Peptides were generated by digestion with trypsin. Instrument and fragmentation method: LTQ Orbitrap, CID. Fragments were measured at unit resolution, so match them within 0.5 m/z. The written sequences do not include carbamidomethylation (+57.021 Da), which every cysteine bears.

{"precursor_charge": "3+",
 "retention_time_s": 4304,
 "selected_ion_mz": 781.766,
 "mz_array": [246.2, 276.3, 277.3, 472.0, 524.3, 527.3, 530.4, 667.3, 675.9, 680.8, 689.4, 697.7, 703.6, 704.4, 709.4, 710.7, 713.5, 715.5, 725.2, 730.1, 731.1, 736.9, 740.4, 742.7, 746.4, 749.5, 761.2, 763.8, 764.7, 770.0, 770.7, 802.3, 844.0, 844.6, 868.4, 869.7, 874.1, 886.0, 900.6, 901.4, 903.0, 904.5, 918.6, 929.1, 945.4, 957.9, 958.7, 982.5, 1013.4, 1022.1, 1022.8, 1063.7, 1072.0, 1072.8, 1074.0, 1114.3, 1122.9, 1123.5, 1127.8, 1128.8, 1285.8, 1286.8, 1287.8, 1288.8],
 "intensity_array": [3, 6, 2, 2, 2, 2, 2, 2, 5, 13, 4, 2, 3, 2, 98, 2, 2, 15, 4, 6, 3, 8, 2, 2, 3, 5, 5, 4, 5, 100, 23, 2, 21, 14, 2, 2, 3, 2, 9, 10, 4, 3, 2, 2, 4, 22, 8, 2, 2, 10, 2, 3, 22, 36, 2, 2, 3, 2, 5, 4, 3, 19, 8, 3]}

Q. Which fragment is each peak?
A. 680.8 = y12^2; 730.1 = y13^2 +V; 844.0 = y15^2 +EV; 900.6 = y16^2 +L; 957.9 = y17^2 +N; 1022.1 = y18^2 +Q; 1072.0 = y19^2 +T; 715.5 = y19^3; 1122.9 = y20^2 +T; 844.6 = b15^2; 868.4 = b8-NH3; 770.7 = y14-H2O^2 or y14-NH3^2

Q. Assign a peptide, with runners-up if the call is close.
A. VTTQNLEVVSTDEDRGLILIK
Match confidence: very strong

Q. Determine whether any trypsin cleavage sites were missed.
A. The sequence shows 1: after R15.

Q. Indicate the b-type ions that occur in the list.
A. b15.